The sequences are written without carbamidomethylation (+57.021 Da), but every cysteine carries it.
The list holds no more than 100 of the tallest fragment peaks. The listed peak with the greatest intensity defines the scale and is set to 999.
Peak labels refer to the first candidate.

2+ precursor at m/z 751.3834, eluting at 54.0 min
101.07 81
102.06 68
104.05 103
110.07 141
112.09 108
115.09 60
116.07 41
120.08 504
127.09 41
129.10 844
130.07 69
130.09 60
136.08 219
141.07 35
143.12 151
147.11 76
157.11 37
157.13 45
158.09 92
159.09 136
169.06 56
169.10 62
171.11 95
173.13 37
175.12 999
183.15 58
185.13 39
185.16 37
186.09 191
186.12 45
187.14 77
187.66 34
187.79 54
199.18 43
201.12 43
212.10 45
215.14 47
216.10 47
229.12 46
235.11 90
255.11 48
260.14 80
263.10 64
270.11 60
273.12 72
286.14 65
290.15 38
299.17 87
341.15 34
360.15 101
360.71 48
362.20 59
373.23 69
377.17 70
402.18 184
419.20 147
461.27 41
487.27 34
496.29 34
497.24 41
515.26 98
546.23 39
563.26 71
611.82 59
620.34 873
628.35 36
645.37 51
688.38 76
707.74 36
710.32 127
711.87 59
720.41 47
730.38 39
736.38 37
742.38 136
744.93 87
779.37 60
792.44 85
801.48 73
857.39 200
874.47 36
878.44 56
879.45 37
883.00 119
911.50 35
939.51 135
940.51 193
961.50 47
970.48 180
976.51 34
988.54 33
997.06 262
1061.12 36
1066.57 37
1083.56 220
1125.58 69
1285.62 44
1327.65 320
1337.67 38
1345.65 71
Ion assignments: 175.12 (y1+), 290.15 (y2+), 377.17 (y3+), 563.26 (y4+), 710.32 (y5+), 857.39 (y6+), 970.48 (y7+), 1083.56 (y8+), 620.34 (y9++), 263.10 (b2+), 419.20 (b3+), 645.37 (b5+), 792.44 (b6+), 939.51 (b7+), 1125.58 (b8+), 1327.65 (b10+), 157.11 (y1-H2O+), 158.09 (y1-NH3+), 273.12 (y2-NH3+), 360.15 (y3-NH3+), 546.23 (y4-NH3+), 611.82 (y9-NH3++), 1337.67 (y10-NH3+), 402.18 (b3-NH3+), 515.26 (b4-NH3+), 628.35 (b5-NH3+), 235.11 (a2+), 742.38 (precursor-H2O++), 112.09 (R-NH3 immonium), 120.08 (F immonium), 159.09 (W immonium)
Potential peptides: {"FDRLLFFWSDR": "99%"}
Chemical formula: C73H100N18O17
Calculated monoisotopic mass: 1500.7514 Da
Precursor mass error: +0.6 ppm
Cleavages seen: 9 of 10
Residues the ladder does not order: F1-D2

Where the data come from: Organism of origin: Homo sapiens. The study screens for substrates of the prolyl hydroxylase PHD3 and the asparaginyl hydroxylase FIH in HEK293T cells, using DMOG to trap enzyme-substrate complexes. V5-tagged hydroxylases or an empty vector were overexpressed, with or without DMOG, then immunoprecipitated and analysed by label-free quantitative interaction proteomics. Recorded for this sample: strain: HEK293T; medium: DMEM with 10% fetal calf serum and 2 mM glutamine; method: Q Exactive, HCD, label-free. Enzyme used for proteolysis: trypsin. Precursor fragmentation: HCD.